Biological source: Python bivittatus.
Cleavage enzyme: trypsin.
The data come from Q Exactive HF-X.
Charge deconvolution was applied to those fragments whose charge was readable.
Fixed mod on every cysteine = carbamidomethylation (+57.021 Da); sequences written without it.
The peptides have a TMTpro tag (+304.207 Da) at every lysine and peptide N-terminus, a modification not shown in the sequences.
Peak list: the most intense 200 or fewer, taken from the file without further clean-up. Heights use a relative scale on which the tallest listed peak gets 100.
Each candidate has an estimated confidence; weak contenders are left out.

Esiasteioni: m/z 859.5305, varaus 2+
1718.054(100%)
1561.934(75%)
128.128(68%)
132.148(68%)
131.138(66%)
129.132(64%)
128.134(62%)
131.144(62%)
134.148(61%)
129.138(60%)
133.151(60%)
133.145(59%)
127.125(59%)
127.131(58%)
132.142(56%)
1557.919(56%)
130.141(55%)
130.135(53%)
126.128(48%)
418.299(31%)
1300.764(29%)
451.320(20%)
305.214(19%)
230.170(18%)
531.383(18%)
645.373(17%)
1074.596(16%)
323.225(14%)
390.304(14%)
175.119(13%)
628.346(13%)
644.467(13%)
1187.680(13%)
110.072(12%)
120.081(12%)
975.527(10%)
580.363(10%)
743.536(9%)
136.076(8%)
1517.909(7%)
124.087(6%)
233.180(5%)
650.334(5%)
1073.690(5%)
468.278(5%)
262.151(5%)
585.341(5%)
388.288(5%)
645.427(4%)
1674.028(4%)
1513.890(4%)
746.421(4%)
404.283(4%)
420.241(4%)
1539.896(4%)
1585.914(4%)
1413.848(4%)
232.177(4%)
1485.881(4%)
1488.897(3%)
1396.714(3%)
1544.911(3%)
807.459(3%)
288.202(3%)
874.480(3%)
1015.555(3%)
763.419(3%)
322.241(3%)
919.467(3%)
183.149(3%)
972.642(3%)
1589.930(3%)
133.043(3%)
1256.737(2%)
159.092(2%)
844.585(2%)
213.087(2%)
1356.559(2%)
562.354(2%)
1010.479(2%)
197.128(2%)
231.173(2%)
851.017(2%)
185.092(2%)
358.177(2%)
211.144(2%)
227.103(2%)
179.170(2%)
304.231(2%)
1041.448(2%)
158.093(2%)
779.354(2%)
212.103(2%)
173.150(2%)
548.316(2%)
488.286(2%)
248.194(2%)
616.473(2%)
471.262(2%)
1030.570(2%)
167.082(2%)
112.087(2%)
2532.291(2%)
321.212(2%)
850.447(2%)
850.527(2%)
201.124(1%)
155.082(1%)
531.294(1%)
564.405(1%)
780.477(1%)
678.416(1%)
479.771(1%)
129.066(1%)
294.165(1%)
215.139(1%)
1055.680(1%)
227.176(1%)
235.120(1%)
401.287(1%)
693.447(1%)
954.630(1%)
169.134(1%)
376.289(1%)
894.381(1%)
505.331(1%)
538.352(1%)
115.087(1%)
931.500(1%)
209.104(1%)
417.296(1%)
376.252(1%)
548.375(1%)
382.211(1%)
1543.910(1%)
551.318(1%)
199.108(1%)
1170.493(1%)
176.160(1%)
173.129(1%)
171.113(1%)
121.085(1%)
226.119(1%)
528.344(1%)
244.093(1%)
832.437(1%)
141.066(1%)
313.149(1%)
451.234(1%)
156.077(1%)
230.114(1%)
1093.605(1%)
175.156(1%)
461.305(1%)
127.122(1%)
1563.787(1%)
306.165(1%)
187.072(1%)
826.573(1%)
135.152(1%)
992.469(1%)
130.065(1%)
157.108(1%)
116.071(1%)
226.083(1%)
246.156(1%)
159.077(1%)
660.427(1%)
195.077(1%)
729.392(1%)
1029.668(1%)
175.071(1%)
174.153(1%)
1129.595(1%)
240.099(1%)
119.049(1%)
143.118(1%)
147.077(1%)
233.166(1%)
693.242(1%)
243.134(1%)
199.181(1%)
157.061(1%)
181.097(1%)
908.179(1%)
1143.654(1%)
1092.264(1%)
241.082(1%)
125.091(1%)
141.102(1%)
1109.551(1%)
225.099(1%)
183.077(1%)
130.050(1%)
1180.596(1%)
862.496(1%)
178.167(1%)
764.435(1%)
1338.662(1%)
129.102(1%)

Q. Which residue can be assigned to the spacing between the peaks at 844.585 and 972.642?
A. It works out to 128.057, which fits glutamine (Q) (residue mass 128.059).

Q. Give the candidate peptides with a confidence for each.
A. ILIVTQTPPYLR
Certainty: confident

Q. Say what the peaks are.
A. imm. R-NH3 = 112.087; reporter ion = 126.128; reporter ion = 127.122; reporter ion = 127.125; reporter ion = 127.131; reporter ion = 128.128; reporter ion = 128.134; reporter ion = 129.132; reporter ion = 129.138; reporter ion = 130.135; reporter ion = 130.141; reporter ion = 131.138; reporter ion = 131.144; reporter ion = 132.142; reporter ion = 132.148; reporter ion = 133.145; reporter ion = 133.151; reporter ion = 134.148; reporter ion = 135.152; imm. Y = 136.076; y(1)-H2O = 157.108; y(1)-NH3 = 158.093; y(1) = 175.119; y(2) = 288.202; intact tag = 305.214; int. PPY = 358.177; a(1) = 390.304; b(1) = 418.299; int. PPYL = 471.262; y(4)-NH3 = 531.294; b(2) = 531.383; y(4) = 548.316; y(10)-H2O++ = 585.341; a(3) = 616.473; y(5)-NH3 = 628.346; b(3) = 644.467; y(5) = 645.373; y(6)-NH3 = 729.392; b(4) = 743.536; y(6) = 746.421; b(5)-H2O = 826.573; b(5) = 844.585; precursor-H2O++ = 850.527; precursor-NH3++ = 851.017; y(7) = 874.480; b(6)-H2O = 954.630; b(6) = 972.642; y(8) = 975.527; b(7)-H2O = 1055.680; b(7) = 1073.690; y(9) = 1074.596; y(10) = 1187.680; y(11) = 1300.764; precursor = 1718.054

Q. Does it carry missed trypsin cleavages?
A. Zero.